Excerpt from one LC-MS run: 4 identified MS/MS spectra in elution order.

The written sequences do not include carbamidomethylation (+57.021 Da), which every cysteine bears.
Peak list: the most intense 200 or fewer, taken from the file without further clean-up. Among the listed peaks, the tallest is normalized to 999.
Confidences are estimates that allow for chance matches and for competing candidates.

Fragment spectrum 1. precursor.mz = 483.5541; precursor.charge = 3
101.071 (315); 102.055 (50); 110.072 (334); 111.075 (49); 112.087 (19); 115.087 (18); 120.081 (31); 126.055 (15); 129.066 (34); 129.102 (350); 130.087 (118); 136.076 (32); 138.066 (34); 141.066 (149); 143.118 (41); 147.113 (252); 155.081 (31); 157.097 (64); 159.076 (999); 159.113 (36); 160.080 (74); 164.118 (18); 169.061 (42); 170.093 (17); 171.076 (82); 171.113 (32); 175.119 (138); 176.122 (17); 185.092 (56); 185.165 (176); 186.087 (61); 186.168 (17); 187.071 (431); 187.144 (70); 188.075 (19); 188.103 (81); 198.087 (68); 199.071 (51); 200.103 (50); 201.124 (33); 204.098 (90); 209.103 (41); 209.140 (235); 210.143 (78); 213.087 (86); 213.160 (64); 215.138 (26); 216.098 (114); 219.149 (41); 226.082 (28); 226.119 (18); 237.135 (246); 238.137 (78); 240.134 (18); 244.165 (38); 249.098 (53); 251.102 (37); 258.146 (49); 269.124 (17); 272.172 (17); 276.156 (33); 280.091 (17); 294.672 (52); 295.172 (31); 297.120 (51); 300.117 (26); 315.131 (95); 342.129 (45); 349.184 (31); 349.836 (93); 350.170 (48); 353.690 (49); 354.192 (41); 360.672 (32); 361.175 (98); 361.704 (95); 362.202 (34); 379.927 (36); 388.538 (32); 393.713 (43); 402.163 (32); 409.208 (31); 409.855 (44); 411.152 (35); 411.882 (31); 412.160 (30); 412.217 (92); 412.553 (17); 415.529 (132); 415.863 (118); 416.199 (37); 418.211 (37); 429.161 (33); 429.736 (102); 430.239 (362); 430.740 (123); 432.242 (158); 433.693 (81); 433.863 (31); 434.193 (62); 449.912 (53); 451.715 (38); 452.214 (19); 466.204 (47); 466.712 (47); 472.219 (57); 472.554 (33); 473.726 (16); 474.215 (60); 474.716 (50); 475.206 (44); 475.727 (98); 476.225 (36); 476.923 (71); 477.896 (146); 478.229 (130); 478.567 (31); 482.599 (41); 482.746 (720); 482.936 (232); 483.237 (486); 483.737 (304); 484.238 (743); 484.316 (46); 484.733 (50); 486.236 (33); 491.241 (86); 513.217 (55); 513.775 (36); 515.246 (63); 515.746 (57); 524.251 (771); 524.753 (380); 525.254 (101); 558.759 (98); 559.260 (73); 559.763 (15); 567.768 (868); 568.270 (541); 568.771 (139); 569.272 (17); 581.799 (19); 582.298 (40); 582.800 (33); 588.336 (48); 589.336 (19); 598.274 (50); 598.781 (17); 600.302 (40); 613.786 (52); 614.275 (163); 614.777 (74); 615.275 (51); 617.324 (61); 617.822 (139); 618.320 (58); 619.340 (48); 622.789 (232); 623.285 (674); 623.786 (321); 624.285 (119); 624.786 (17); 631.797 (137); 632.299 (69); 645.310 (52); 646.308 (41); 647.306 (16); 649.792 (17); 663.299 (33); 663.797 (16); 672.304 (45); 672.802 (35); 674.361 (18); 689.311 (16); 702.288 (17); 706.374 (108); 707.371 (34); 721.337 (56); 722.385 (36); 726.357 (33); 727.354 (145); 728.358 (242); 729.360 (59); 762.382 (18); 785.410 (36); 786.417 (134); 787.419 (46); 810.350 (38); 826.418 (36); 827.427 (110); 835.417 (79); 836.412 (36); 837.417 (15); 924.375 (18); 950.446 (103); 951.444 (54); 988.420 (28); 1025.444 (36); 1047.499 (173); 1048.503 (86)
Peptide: DAQSPDESKTNEK (99%)
Ions assigned: {"147.113": "y1", "276.156": "y2", "491.241": "y4", "619.340": "y5", "706.374": "y6", "353.690": "y6++", "835.417": "y7", "418.211": "y7++", "950.446": "y8", "475.727": "y8++", "1047.499": "y9", "524.251": "y9++", "567.768": "y10++", "631.797": "y11++", "187.071": "b2", "315.131": "b3", "402.163": "b4", "129.102": "y1-H2O", "130.087": "y1-NH3", "258.146": "y2-H2O", "474.215": "y4-NH3", "409.208": "y7-H2O++", "515.246": "y9-H2O++", "558.759": "y10-H2O++", "622.789": "y11-H2O++", "623.285": "y11-NH3++", "169.061": "b2-H2O", "297.120": "b3-H2O", "159.076": "a2", "157.097": "int SP-CO", "185.092": "int SP", "188.103": "int QS-CO", "198.087": "int QS-H2O", "200.103": "int AQ", "213.087": "int PD", "216.098": "int QS", "300.117": "int SPD", "342.129": "int PDE", "429.161": "int SPDE", "101.071": "imm(Q)", "102.055": "imm(E)", "160.080": "a2 M+1", "188.075": "b2 M+1", "354.192": "y6++ M+1", "476.225": "y8++ M+1", "515.746": "y9-H2O++ M+1", "524.753": "y9++ M+1", "525.254": "y9++ M+2", "559.260": "y10-H2O++ M+1", "559.763": "y10-H2O++ M+2", "568.270": "y10++ M+1", "568.771": "y10++ M+2", "569.272": "y10++ M+3", "623.786": "y11-NH3++ M+1", "624.285": "y11-NH3++ M+2", "624.786": "y11-NH3++ M+3", "632.299": "y11++ M+1", "951.444": "y8 M+1", "1048.503": "y9 M+1"}

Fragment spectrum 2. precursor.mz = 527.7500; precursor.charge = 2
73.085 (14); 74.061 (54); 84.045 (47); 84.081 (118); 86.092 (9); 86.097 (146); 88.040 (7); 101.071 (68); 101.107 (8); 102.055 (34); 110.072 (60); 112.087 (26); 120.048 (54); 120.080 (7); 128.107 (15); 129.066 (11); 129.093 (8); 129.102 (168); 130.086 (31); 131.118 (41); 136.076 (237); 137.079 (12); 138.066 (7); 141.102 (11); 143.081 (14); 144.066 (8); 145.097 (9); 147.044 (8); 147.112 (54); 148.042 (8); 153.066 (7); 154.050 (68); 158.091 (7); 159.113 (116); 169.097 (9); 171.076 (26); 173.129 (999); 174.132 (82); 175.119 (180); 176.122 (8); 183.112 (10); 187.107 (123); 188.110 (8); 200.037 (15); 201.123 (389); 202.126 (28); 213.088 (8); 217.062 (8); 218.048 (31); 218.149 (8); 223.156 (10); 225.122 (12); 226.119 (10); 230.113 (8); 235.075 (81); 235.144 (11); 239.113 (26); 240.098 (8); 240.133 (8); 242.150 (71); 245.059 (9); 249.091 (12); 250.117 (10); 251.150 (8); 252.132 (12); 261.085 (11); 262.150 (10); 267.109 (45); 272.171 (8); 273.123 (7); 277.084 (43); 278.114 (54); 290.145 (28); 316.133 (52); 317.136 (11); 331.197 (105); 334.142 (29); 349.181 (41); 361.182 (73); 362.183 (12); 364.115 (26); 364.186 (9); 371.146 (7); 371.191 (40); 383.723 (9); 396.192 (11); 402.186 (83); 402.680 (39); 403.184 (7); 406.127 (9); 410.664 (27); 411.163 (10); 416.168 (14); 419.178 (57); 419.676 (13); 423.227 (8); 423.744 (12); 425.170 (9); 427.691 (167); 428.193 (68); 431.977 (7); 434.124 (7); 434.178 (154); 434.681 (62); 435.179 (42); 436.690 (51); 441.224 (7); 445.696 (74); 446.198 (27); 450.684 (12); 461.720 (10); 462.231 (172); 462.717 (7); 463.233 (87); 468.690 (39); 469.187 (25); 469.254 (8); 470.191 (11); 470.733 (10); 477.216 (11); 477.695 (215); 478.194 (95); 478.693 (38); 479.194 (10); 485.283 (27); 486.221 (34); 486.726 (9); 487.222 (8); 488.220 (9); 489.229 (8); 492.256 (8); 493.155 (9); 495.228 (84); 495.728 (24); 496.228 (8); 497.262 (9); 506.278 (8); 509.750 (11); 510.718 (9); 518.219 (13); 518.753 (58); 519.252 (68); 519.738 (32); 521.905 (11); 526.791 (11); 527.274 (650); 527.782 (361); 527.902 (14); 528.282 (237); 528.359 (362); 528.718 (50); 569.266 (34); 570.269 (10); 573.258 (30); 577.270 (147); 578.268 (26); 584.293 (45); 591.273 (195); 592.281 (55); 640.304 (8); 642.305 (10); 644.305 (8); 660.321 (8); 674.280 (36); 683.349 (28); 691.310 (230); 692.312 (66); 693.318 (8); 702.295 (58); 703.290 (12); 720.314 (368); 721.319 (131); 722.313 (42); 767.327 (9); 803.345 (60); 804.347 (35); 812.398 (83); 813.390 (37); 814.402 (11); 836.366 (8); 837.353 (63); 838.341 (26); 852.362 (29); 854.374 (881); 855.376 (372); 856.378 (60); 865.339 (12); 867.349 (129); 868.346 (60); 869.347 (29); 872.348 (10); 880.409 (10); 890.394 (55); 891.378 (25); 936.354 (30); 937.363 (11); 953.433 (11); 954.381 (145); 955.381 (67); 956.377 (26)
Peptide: TVYNNNSSR (99%)
Ions assigned: {"175.119": "y1", "262.150": "y2", "349.181": "y3", "577.270": "y5", "691.310": "y6", "854.374": "y7", "427.691": "y7++", "201.123": "b2", "364.186": "b3", "158.091": "y1-NH3", "674.280": "y6-NH3", "836.366": "y7-H2O", "837.353": "y7-NH3", "419.178": "y7-NH3++", "183.112": "b2-H2O", "74.061": "a1", "173.129": "a2", "250.117": "int YN-CO", "278.114": "int YN", "112.087": "imm(R-NH3)", "136.076": "imm(Y)", "137.079": "imm(Y) M+1", "174.132": "a2 M+1", "176.122": "y1 M+1", "202.126": "b2 M+1", "419.676": "y7-NH3++ M+1", "428.193": "y7++ M+1", "578.268": "y5 M+1", "692.312": "y6 M+1", "693.318": "y6 M+2", "855.376": "y7 M+1", "856.378": "y7 M+2"}

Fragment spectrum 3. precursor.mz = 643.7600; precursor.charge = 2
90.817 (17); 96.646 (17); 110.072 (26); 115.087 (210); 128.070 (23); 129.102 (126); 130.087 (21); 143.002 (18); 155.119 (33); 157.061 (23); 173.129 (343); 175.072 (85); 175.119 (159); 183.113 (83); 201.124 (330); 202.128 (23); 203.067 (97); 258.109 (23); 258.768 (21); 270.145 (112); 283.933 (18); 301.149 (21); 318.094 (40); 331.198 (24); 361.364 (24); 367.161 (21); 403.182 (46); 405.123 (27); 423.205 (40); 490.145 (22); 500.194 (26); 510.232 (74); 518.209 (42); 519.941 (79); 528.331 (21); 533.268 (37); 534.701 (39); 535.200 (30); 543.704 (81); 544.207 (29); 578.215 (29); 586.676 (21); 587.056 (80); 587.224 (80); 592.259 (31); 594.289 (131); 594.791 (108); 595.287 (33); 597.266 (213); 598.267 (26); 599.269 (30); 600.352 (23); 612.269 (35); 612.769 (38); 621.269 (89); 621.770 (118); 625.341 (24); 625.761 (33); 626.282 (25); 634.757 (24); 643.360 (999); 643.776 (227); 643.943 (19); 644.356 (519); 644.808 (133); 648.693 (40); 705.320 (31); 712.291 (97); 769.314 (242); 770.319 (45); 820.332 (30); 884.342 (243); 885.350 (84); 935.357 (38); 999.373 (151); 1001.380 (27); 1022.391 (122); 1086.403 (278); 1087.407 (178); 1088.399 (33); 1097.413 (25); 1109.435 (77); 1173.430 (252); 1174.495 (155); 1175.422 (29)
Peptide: LSSDDGDSSTM[Oxidation]R (99%)
Ions assigned: {"175.119": "y1", "423.205": "y3", "510.232": "y4", "597.266": "y5", "712.291": "y6", "769.314": "y7", "884.342": "y8", "999.373": "y9", "500.194": "y9++", "1086.403": "y10", "543.704": "y10++", "1173.430": "y11", "587.224": "y11++", "201.124": "b2", "403.182": "b4", "518.209": "b5", "533.268": "y5-CH4SO", "705.320": "y7-CH4SO", "534.701": "y10-H2O++", "1109.435": "y11-CH4SO", "578.215": "y11-H2O++", "183.113": "b2-H2O", "270.145": "b3-H2O", "173.129": "a2", "634.757": "prec-H2O++", "157.061": "int SS-H2O", "175.072": "int SS", "203.067": "int SD", "318.094": "int SDD", "405.123": "int SSDD", "202.128": "b2 M+1", "535.200": "y10-H2O++ M+1", "544.207": "y10++ M+1", "598.267": "y5 M+1", "770.319": "y7 M+1", "885.350": "y8 M+1", "1087.407": "y10 M+1"}

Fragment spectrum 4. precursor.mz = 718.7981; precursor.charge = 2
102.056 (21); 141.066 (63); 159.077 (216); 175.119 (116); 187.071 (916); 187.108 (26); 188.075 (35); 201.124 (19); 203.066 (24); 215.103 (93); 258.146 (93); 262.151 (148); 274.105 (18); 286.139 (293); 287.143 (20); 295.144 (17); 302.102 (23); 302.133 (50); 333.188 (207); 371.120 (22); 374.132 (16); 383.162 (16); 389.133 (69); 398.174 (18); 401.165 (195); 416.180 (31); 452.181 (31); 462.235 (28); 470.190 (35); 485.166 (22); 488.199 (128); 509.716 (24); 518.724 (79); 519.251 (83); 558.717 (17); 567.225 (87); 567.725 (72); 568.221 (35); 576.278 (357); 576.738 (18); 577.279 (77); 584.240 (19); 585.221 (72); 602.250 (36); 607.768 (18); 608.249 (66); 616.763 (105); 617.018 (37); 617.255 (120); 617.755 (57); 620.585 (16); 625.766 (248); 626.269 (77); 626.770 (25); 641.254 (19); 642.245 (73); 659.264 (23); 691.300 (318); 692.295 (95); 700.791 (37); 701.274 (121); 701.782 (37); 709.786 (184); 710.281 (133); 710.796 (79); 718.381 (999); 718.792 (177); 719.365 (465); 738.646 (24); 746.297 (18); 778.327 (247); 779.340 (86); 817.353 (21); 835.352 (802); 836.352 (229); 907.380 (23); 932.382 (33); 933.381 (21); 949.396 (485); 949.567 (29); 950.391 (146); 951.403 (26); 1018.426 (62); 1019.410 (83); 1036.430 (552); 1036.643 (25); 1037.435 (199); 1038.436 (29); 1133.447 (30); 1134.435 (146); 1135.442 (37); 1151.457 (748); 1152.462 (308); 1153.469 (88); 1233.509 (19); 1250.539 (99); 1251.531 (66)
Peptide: GEVDSNGSDGGEASR (99%)
Ions assigned: {"175.119": "y1", "262.151": "y2", "333.188": "y3", "462.235": "y4", "519.251": "y5", "576.278": "y6", "691.300": "y7", "778.327": "y8", "835.352": "y9", "949.396": "y10", "1036.430": "y11", "518.724": "y11++", "1151.457": "y12", "625.766": "y13++", "187.071": "b2", "286.139": "b3", "401.165": "b4", "488.199": "b5", "659.264": "b7", "746.297": "b8", "1018.426": "y11-H2O", "1019.410": "y11-NH3", "509.716": "y11-H2O++", "1133.447": "y12-H2O", "1134.435": "y12-NH3", "567.225": "y12-H2O++", "1233.509": "y13-NH3", "616.763": "y13-H2O++", "617.255": "y13-NH3++", "470.190": "b5-H2O", "585.221": "b6-NH3", "641.254": "b7-H2O", "159.077": "a2", "258.146": "a3", "709.786": "prec-H2O++", "187.108": "int VD-CO", "203.066": "int DS", "215.103": "int VD", "302.133": "int VDS", "374.132": "int DSNG", "416.180": "int VDSN", "102.056": "imm(E)", "188.075": "b2 M+1", "287.143": "b3 M+1", "567.725": "y12-H2O++ M+1", "577.279": "y6 M+1", "617.755": "y13-NH3++ M+1", "626.269": "y13++ M+1", "626.770": "y13++ M+2", "836.352": "y9 M+1", "950.391": "y10 M+1", "951.403": "y10 M+2", "1037.435": "y11 M+1", "1038.436": "y11 M+2", "1135.442": "y12-NH3 M+1", "1152.462": "y12 M+1", "1153.469": "y12 M+2"}

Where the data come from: Species sampled: Homo sapiens. The sample: material: glioblastoma cell line cells. For these spectra the fragmentation method was HCD.